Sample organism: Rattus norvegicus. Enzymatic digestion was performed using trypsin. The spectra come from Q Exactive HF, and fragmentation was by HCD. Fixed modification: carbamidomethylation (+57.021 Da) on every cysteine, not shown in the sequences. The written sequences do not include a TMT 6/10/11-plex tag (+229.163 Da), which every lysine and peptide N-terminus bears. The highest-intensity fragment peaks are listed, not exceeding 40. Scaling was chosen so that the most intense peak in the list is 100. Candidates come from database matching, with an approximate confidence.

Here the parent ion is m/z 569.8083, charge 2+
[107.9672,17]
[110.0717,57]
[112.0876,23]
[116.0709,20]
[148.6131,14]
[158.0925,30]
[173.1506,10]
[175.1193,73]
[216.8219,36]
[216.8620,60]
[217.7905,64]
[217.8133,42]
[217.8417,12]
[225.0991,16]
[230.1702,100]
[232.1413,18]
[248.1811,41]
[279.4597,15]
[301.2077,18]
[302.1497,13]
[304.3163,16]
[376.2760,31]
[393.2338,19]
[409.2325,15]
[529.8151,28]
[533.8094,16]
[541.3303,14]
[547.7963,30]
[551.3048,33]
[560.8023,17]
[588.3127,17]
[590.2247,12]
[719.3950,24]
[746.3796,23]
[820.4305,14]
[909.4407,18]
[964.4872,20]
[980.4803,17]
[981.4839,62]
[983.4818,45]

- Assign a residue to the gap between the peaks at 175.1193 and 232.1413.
  A residue mass of 57.0215, that of glycine (G), matches the observed gap of 57.0220.

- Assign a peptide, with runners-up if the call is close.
  1. YGTPATSGR (99%)

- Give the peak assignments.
  230.1702  cleaved tag
175.1193  y1
551.3048  b3
158.0925  y1-NH3
719.3950  b5
112.0876  imm. R-NH3
746.3796  y8
964.4872  b8
393.2338  b1
232.1413  y2
588.3127  y6
560.8023  parent-H2O^2+
302.1497  y3-NH3

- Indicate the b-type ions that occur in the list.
  b1, b3, b5 and b8.